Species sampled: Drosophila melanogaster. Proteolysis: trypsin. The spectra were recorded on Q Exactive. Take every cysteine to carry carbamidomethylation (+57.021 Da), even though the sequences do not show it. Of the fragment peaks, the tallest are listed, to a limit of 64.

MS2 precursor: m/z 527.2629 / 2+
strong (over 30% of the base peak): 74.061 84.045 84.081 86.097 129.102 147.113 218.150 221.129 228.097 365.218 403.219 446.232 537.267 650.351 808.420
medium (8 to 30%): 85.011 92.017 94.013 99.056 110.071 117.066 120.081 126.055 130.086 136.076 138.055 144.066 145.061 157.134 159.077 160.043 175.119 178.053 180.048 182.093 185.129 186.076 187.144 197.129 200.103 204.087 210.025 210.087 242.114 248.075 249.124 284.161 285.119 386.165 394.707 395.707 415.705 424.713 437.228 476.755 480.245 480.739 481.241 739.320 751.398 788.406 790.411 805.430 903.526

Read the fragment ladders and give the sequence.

The uncharged mass of the precursor at m/z 527.2629 (2+) is 1052.511 Da.

Here is the y series, read from the C-terminus and starting from water plus a proton (19.018):
y1 147.113: +128.095 = K
y2 218.150: +71.037 = A
y3 365.218: +147.068 = F
y4 480.245: +115.027 = maybe D
y5 537.267: +57.022 = G
y6 650.351: +113.084 = L/I
y7 751.398: +101.047 = T
y8 808.420: +57.022 = G
The gap from the last y ion to the whole peptide (MH+) is 245.10, which corresponds to possibly M + N

Sequence with mass gaps: (245.10 Da)GTLG(115.027 Da)FAK. Leu and Ile weigh the same, so both are written L.

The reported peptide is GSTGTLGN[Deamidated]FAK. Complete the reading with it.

GST weighs 245.101, for the gap of 245.10.
N[Deamidated] weighs 115.027, for the gap of 115.027.
Total: 1052.514 Da calculated, 1052.511 Da from the precursor.

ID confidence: 0.99
Ions assigned: 74.061 imm. T, 84.081 imm. K-NH3, 86.097 imm. L/I, 117.066 a2+, 120.081 imm. F, 129.102 y1-H2O+, 130.086 y1-NH3+, 145.061 b2+, 147.113 y1+, 159.077 internal TG, 218.150 y2+, 228.097 b3-H2O+, 285.119 b4-H2O+, 365.218 y3+, 386.165 b5-H2O+, 395.707 y8-H2O++, 446.232 y9-H2O++, 480.245 y4+, 537.267 y5+, 650.351 y6+, 751.398 y7+, 790.411 y8-H2O+, 808.420 y8+